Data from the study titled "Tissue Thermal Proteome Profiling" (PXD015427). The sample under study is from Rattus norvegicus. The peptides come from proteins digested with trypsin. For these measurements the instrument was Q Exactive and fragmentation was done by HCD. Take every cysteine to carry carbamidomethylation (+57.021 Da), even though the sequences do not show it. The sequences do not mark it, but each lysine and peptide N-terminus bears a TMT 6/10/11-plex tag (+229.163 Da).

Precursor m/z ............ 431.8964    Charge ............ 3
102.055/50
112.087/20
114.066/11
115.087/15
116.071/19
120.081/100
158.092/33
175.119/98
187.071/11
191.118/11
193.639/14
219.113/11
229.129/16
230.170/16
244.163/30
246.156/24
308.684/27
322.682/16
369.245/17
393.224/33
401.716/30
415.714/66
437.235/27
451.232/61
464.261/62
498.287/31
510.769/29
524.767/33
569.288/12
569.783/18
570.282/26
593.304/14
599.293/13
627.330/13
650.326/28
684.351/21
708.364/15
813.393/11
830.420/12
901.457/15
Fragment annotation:
175.119	y1
246.156	y2
393.224	y3
464.261	y4
593.304	y5
650.326	y6
193.639	b1(2+)
322.682	b3(2+)
830.420	b5
415.714	b5(2+)
901.457	b6
451.232	b6(2+)
524.767	b7(2+)
158.092	y1-NH3
229.129	y2-NH3
498.287	b2-NH3
627.330	b3-NH3
684.351	b4-NH3
813.393	b5-NH3
187.071	int EG
191.118	int AF-CO
219.113	int AF
102.055	immonium E
112.087	immonium R-NH3
120.081	immonium F
230.170	tag ion
Leading candidate: REEGEAFAR, 0.99
Formula: C52[13C]4H89N16[15N]O18
Share of listed intensity explained: 74%
Order taken from the database: none